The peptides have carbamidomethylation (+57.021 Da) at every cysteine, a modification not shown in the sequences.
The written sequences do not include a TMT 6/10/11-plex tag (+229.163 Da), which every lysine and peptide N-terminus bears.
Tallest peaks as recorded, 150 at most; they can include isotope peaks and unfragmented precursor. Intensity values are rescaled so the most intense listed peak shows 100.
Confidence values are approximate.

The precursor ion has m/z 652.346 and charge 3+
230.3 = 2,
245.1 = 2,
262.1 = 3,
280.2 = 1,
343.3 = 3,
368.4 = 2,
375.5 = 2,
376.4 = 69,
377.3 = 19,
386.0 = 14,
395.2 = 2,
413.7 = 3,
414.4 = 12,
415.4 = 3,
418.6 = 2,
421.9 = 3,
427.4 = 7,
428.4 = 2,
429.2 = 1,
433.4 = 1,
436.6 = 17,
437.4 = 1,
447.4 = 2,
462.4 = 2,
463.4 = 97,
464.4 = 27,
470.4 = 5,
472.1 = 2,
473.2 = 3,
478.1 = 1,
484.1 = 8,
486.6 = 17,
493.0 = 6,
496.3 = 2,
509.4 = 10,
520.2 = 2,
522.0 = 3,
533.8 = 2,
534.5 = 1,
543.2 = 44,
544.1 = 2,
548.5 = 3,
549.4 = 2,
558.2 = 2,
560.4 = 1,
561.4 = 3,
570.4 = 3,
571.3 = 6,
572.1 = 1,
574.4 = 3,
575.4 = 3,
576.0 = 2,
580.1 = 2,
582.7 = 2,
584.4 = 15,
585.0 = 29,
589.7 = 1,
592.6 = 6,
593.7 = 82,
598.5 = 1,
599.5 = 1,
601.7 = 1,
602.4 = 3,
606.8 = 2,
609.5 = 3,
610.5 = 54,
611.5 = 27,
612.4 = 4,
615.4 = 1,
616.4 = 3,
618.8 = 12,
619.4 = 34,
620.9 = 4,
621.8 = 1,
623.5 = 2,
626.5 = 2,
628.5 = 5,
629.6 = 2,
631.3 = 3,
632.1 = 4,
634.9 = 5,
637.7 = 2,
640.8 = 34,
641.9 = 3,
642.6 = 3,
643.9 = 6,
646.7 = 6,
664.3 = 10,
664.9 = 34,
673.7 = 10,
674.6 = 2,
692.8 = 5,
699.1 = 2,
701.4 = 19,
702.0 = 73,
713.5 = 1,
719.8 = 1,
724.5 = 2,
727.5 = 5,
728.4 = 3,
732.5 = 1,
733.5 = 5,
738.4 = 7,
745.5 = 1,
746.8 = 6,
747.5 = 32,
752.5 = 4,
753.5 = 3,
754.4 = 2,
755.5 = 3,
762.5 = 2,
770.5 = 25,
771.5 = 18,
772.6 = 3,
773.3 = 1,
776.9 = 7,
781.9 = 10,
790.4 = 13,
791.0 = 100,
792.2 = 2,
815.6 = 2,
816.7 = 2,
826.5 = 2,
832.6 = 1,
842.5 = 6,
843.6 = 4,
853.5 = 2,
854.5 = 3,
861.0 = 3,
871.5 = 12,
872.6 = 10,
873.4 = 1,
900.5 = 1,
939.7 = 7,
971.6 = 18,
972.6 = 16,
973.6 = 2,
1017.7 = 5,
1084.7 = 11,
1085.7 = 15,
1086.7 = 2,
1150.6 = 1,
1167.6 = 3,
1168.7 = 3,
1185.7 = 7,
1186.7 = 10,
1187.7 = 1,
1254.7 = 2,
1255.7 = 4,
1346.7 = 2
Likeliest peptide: LAPSEDELTCFSK
Conf.: 0.99
Molecular formula: C80[13C]8H141N17[15N]2O28S
Theoretical neutral mass: 1954.0123 Da
Intensity explained: 46%
From protein: Activating transcription factor 7-interacting protein 1 (ATF7IP, Q6VMQ6)
Taxon: Homo sapiens
Residues whose order the peaks leave open: P3-E5
Interpreted peaks: 376.4 y1 +K; 463.4 y2 +S; 610.5 y3 +F; 770.5 y4 +C; 386.0 y4 2+; 871.5 y5 +T; 436.6 y5 2+; 493.0 y6 2+ +L; 343.3 b1 +L; 414.4 b2 +A; 727.5 b5 +PSE; 842.5 b6 +D; 971.6 b7 +E; 486.6 b7 2+; 1084.7 b8 +L; 543.2 b8 2+; 1185.7 b9 +T; 593.7 b9 2+; 673.7 b10 2+ +C; 790.4 b12 2+ +FS; 752.5 y4-H2O; 854.5 y5-NH3; 484.1 y6-H2O 2+; 584.4 b9-H2O 2+; 377.3 y1 iso1; 415.4 b2 iso1; 464.4 y2 iso1; 611.5 y3 iso1; 728.4 b5 iso1; 843.6 b6 iso1

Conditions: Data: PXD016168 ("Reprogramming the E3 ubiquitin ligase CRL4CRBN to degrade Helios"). Derived from Homo sapiens. Digestion protease: trypsin. Tandem mass spectra were obtained on Orbitrap Fusion Lumos by means of CID fragmentation. Low-resolution MS/MS; allow 0.5 m/z on fragment masses.